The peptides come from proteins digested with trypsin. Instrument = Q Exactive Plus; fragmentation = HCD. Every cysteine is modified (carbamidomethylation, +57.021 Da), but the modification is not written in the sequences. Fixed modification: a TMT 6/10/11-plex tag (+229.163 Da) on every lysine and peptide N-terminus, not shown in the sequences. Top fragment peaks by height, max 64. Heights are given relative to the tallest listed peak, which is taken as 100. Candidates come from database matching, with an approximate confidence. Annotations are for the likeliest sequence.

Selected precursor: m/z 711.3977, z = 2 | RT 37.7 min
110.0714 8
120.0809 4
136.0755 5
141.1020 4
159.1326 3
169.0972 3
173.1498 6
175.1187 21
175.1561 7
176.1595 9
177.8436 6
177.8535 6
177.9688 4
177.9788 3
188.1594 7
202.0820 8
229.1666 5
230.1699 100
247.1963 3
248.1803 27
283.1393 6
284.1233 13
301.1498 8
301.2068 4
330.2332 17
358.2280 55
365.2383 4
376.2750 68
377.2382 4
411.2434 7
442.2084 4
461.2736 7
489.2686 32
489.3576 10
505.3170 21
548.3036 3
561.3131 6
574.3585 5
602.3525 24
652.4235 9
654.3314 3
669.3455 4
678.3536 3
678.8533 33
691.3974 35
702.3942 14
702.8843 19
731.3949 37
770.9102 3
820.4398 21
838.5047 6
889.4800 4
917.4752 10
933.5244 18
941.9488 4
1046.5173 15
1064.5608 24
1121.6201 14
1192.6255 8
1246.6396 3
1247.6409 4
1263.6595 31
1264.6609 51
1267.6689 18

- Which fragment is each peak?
  376.2750: y1 | 505.3170: y2 | 691.3974: y3 | 820.4398: y4 | 933.5244: y5 | 1064.5608: y6 | 358.2280: b1 | 489.2686: b2 | 602.3525: b3 | 731.3949: b4 | 917.4752: b5 | 1046.5173: b6 | 330.2332: a1 | 461.2736: a2 | 574.3585: a3 | 889.4800: a5 | 702.3942: precursor-H2O++ | 702.8843: precursor-NH3++ | 230.1699: intact tag

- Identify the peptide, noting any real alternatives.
  QMLEWEK
Confidence: 99%